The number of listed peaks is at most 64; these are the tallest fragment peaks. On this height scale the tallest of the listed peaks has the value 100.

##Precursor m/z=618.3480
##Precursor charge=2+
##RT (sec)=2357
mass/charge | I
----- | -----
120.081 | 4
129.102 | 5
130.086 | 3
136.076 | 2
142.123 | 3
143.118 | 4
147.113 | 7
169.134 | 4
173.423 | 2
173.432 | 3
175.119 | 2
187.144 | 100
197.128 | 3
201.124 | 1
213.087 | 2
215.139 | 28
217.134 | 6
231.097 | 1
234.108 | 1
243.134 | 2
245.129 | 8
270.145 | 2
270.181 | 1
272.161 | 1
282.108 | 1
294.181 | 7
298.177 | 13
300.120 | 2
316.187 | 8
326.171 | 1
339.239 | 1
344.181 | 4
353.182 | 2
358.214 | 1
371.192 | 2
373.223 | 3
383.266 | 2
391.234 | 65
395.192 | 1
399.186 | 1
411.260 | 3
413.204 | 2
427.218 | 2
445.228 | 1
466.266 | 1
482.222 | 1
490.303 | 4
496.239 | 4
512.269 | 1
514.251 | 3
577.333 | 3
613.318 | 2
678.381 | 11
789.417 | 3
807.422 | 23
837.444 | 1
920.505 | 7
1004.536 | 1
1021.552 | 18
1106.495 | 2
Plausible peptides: {"TLTIETSVPFK": "99%"}
PTMs: none
Formula: C57H94N12O18
Calculated monoisotopic mass: 1234.6809 Da
Error: +0.4 ppm
Share of listed intensity explained: 86%
Bonds covered: 9 of 10
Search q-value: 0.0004
Neutral mass: 1234.681 Da
Fragment matches: 147.113 y(1), 294.181 y(2), 391.234 y(3), 490.303 y(4), 577.333 y(5), 678.381 y(6), 807.422 y(7), 920.505 y(8), 1021.552 y(9), 215.139 b(2), 316.187 b(3), 129.102 y(1)-H2O, 130.086 y(1)-NH3, 373.223 y(3)-H2O, 789.417 y(7)-H2O, 1004.536 y(9)-NH3, 197.128 b(2)-H2O, 298.177 b(3)-H2O, 411.260 b(4)-H2O, 187.144 a(2), 213.087 int. ET-H2O, 217.134 int. PF-CO, 231.097 int. ET, 243.134 int. IE, 245.129 int. PF, 326.171 int. TIE-H2O, 344.181 int. TIE, 445.228 int. TIET, 120.081 immonium F

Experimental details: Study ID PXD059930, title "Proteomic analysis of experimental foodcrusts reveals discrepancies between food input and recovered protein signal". Protease for the digest: trypsin. Setup: Orbitrap Fusion, HCD.